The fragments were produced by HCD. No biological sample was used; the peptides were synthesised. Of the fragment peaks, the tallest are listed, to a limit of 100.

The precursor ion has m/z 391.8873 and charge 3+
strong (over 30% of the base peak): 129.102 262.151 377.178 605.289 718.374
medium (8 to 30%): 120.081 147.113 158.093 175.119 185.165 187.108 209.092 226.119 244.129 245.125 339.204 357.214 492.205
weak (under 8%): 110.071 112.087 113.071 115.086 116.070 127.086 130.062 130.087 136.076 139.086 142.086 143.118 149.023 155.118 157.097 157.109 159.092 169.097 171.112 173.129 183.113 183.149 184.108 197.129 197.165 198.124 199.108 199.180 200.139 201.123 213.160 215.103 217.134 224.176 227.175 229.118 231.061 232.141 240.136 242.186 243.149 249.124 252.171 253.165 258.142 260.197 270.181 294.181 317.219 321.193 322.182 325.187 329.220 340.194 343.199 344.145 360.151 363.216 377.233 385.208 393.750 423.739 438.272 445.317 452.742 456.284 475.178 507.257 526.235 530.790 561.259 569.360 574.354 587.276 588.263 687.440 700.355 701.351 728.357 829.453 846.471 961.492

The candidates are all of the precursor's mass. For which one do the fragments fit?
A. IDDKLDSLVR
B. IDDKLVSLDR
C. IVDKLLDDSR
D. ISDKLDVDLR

Answer: C, IVDKLLDDSR. Counting the matched b and y ions gives 5 for A, 4 for B, 13 for C and 3 for D.

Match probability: 0.99
Matched peaks: 175.119 (y1), 262.151 (y2), 377.178 (y3), 492.205 (y4), 605.289 (y5), 718.374 (y6), 846.471 (y7), 423.739 (y7^2), 961.492 (y8), 530.790 (y9^2), 213.160 (b2), 456.284 (b4), 569.360 (b5), 157.109 (y1-18), 158.093 (y1-17), 245.125 (y2-17), 360.151 (y3-17), 475.178 (y4-17), 587.276 (y5-18), 588.263 (y5-17), 700.355 (y6-18), 701.351 (y6-17), 438.272 (b4-18), 185.165 (a2), 187.108 (internal VD-28), 199.180 (internal LL-28), 201.123 (internal LD-28), 215.103 (internal VD), 227.175 (internal LL), 229.118 (internal LD), 231.061 (internal DD), 242.186 (internal KL), 244.129 (internal DK), 343.199 (internal VDK), 344.145 (internal LDD), 357.214 (internal DKL), 112.087 (immonium R-17)